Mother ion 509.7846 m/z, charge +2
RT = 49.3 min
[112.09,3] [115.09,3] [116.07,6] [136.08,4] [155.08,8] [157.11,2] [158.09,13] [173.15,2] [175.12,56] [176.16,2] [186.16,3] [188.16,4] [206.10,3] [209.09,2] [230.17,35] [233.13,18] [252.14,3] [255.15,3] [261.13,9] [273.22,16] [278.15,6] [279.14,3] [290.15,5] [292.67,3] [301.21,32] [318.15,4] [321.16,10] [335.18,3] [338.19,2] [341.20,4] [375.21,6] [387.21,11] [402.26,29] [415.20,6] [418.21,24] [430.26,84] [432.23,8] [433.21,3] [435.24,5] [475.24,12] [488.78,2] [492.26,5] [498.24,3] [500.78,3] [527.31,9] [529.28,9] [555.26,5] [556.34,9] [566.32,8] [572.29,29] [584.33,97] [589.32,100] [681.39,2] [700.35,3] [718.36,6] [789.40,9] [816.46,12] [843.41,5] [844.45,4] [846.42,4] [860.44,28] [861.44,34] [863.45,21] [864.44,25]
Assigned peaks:
Imm-R-NH3	112.09
Imm-Y	136.08
PG internal	155.08
y1-H2O	157.11
y1-NH3	158.09
y1	175.12
intact tag	230.17
PY-CO internal	233.13
PGP internal	252.14
PY internal	261.13
a1	273.22
b1	301.21
GPY internal	318.15
y2-NH3	321.16
y2	338.19
a2	402.26
PGPY internal	415.20
y3-NH3	418.21
b2	430.26
y3	435.24
y4-NH3	475.24
y4	492.26
prec-H2O²⁺	500.78
b3	527.31
a4	556.34
b4-H2O	566.32
y5-NH3	572.29
b4	584.33
y5	589.32
b5	681.39
y6-H2O	700.35
y6	718.36
a6	816.46
b6	844.45
ID: (tmt)-AEPGPYR (0.99)
PTMs: a TMT 6/10/11-plex tag on the N-terminus; Monoisotopic mass: 1017.5446 Da; Error: +9.8 ppm; Protein match: Uncharacterized protein (Dhaf_4042, B8FT36)

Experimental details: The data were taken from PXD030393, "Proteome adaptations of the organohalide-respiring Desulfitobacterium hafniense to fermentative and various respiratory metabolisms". Origin (species): Desulfitobacterium hafniense DCB-2. Protease used: trypsin. Acquisition details: instrument Orbitrap Fusion Lumos, fragmentation HCD.